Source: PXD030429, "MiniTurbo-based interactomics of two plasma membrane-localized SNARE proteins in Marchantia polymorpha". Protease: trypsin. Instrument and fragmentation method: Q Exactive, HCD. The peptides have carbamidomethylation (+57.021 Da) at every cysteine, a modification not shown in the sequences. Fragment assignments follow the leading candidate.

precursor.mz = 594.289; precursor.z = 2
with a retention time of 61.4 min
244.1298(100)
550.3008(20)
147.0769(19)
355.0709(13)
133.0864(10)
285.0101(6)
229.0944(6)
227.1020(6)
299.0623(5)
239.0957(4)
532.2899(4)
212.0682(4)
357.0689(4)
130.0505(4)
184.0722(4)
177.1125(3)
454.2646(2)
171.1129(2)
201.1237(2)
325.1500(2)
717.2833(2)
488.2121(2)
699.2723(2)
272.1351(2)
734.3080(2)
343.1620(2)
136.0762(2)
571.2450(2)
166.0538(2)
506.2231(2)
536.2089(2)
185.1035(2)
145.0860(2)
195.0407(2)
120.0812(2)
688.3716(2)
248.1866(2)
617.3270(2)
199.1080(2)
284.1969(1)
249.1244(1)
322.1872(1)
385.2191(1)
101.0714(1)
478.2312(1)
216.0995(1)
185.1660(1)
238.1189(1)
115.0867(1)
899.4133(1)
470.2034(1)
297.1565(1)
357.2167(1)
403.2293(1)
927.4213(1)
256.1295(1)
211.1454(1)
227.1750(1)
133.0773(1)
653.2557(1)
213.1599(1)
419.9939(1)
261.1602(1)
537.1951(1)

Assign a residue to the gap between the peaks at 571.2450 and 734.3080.
With a residue mass of 163.0633, tyrosine (Y) matches the gap of 163.0630.

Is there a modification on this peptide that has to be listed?
The answer is no.

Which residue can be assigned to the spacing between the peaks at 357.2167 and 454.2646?
The observed gap, 97.0479, agrees with the residue mass of proline (P), 97.0528.

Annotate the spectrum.
101.0714 [Imm-Q], 130.0505 [y1-NH3], 136.0762 [Imm-Y], 147.0769 [y1], 171.1129 [int PT-CO], 199.1080 [int PT], 211.1454 [int PL], 212.0682 [b2-NH3], 227.1020 [y2-NH3], 229.0944 [b2], 238.1189 [int PTG-H2O], 244.1298 [y2], 256.1295 [int PTG], 343.1620 [int PTGS], 357.2167 [y3], 454.2646 [y4], 506.2231 [int PTGSY], 571.2450 [b6], 617.3270 [y5], 717.2833 [b7-NH3], 734.3080 [b7], 927.4213 [b9-NH3]

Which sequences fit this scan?
NNPTGSYPLPQ [99%]

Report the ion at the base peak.
The peak at m/z 244.1298 is the ion y2, which here means the last 2 residues (PQ), charge 1+.

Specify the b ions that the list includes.
b2, b6 and b7.